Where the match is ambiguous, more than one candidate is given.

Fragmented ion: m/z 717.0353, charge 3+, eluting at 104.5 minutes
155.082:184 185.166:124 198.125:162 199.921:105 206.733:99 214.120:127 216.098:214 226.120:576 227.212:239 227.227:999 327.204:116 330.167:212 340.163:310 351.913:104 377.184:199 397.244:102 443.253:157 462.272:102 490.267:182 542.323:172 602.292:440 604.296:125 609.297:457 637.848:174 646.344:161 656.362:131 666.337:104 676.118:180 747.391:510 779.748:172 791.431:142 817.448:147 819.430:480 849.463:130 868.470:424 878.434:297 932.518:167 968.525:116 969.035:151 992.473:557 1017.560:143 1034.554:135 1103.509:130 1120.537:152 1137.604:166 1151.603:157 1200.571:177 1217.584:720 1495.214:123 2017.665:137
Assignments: {"327.20": "int. IVN", "330.17": "b3", "340.16": "int. PQN", "377.18": "int. VNY", "443.25": "b4", "490.27": "int. IVNY", "542.32": "b5", "609.30": "y10++", "646.34": "y5", "656.36": "b6", "747.39": "y6", "791.43": "a7", "819.43": "b7", "878.43": "y7", "932.52": "b8", "992.47": "y8", "1103.51": "y9-NH3", "1120.54": "y9", "1200.57": "y10-NH3", "1217.58": "y10"}
Suggested sequence: TN(+0.98)LIVNYLPQNMTQEELK
Match probability: 70%
Competing matches: none in contention

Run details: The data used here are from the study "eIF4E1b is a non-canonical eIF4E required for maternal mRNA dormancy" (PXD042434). The sample derives from Danio rerio. Enzyme: trypsin. Fragmentation technique: HCD.